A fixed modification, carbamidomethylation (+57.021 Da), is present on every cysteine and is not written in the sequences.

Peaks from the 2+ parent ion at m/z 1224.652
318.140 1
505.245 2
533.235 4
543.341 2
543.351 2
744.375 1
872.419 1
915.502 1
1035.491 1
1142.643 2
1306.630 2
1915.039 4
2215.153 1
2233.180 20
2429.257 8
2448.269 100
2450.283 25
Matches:
#1 TNPGYPIEYTAVNIGSN(deam)LPVTVK, 75%
#2 TNPGYPIEYTAVN(deam)IGSNLPVTVK, 10%
Observed mass: 2447.289 Da
Peak identities, taking the likeliest candidate: a5 = 505.245, b5 = 533.235, y5 = 543.351, b8 = 872.419, y9 = 915.502, b9 = 1035.491, y11 = 1142.643, b12 = 1306.630, y21-18 = 2215.153, y21 = 2233.180, precursor = 2448.269

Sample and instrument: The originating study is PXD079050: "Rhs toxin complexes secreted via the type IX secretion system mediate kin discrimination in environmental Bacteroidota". The specimen is from Chryseobacterium nematophagum. Proteolysis was carried out with trypsin. Spectra were acquired on timsTOF HT.